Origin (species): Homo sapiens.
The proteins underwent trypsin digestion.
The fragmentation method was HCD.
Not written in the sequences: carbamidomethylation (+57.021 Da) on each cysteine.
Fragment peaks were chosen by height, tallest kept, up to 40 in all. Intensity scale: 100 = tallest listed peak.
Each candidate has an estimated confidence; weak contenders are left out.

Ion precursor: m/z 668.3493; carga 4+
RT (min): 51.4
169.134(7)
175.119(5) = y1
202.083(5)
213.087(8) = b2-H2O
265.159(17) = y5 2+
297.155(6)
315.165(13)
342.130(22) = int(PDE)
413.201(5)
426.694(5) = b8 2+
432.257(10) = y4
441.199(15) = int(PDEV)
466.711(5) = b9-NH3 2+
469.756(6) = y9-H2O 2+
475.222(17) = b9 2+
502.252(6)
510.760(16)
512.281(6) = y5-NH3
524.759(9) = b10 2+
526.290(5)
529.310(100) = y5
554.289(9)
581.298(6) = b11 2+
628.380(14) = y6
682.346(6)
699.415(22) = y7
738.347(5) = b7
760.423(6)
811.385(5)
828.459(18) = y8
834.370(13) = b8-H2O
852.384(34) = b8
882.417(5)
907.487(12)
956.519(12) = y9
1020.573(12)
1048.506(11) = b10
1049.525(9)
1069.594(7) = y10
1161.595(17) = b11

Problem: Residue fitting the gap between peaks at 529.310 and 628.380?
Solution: The step is 99.070; valine (V) has residue mass 99.068 and matches it.

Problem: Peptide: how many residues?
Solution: It has 25 residues.

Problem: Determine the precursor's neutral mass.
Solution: From (m/z − 1.00728) × 4 we get 2669.368 Da.

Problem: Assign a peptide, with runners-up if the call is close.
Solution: ETDAHLANPVLPDEVLQEAVPGSIR (prob. 0.99)